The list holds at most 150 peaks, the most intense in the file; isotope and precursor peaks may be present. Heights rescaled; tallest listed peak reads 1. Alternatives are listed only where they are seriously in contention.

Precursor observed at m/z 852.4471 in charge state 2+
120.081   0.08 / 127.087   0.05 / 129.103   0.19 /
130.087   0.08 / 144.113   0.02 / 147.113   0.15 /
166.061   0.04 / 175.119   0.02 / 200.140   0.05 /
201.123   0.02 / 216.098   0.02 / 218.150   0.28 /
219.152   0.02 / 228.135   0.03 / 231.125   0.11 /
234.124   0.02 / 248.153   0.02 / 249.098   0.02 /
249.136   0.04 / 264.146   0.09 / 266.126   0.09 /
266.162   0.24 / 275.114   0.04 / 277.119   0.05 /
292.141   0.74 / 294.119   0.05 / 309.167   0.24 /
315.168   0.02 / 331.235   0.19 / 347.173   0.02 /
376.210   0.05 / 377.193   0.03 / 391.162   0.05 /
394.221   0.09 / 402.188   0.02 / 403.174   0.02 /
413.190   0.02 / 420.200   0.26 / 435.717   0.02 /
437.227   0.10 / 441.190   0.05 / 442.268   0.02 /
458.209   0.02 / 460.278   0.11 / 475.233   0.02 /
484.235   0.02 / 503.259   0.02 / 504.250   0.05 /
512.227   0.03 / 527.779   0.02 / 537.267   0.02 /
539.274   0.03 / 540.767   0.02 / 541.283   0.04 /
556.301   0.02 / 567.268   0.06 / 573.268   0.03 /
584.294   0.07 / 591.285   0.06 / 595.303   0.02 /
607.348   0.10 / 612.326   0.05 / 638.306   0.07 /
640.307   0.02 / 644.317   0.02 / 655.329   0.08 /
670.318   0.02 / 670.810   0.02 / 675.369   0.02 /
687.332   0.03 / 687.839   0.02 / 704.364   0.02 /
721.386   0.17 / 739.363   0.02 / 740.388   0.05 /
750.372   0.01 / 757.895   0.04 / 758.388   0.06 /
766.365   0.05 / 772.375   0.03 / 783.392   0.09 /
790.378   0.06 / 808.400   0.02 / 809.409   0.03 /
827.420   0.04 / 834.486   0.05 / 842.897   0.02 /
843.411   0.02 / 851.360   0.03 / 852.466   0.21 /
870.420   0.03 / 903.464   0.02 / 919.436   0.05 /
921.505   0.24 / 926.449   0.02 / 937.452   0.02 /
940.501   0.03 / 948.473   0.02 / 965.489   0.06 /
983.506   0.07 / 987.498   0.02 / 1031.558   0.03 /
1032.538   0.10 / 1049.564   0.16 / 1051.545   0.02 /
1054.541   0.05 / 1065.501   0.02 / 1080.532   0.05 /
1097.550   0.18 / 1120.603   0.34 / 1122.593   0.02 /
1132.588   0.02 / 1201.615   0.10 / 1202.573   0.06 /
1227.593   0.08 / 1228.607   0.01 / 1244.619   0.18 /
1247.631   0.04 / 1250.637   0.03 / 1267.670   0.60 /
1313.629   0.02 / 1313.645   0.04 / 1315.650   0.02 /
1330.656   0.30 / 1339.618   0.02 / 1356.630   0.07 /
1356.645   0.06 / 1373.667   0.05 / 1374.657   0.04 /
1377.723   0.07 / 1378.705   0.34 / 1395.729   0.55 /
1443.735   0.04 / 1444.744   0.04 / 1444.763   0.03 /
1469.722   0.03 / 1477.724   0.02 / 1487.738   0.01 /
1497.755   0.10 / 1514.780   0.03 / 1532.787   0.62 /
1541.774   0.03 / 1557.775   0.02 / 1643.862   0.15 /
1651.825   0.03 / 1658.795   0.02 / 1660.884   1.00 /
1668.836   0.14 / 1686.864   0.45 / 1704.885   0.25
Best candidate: K(carb)HQFAQSLNFEIAK
Match confidence: 65%
Other possibilities: (carb)-KHQFAQSLNFEIAK (confidence 25%)
Localization is not certain.
Explained peaks for the first candidate: 120.081 imm F; 129.103 y1-H2O; 130.087 y1-NH3; 144.113 a1; 147.113 y1; 200.140 y2-H2O; 201.123 y2-NH3; 216.098 QS internal; 218.150 y2; 219.152 y2 13C; 228.135 LN internal; 266.126 HQ internal; 277.119 FE internal; 292.141 b2-NH3; 309.167 b2; 315.168 SLN internal; 331.235 y3; 347.173 QFA internal; 391.162 NFE internal; 413.190 HQF internal; 420.200 b3-NH3; 435.717 b7^2; 437.227 b3; 442.268 y4-H2O; 460.278 y4; 475.233 QFAQ internal; 484.235 HQFA internal; 540.767 b9-NH3^2; 556.301 a4; 567.268 b4-NH3; 584.294 b4; 607.348 y5; 638.306 b5-NH3; 655.329 b5; 687.332 b11^2; 687.839 b11^2 13C; 704.364 y6-NH3; 721.386 y6; 757.895 y13-H2O^2; 758.388 y13-NH3^2; 766.365 b6-NH3; 783.392 b6; 870.420 b7; 921.505 y8; 965.489 b8-H2O; 983.506 b8; 1031.558 y9-H2O; 1032.538 y9-NH3; 1049.564 y9; 1080.532 b9-NH3; 1097.550 b9; 1120.603 y10; 1227.593 b10-NH3; 1244.619 b10; 1250.637 y11-NH3; 1267.670 y11; 1356.630 b11-NH3; 1373.667 b11; 1377.723 y12-H2O; 1378.705 y12-NH3; 1395.729 y12; 1469.722 b12-NH3; 1514.780 y13-H2O; 1532.787 y13; 1557.775 b13

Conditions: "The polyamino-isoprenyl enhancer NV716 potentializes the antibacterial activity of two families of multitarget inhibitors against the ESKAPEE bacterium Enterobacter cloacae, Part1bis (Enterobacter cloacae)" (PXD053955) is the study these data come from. Organism(s): Enterobacter cloacae. Proteins were digested with trypsin. Acquired on Q Exactive Plus. Fragment m/z values are singly charged equivalents where a charge could be assigned, and as recorded otherwise.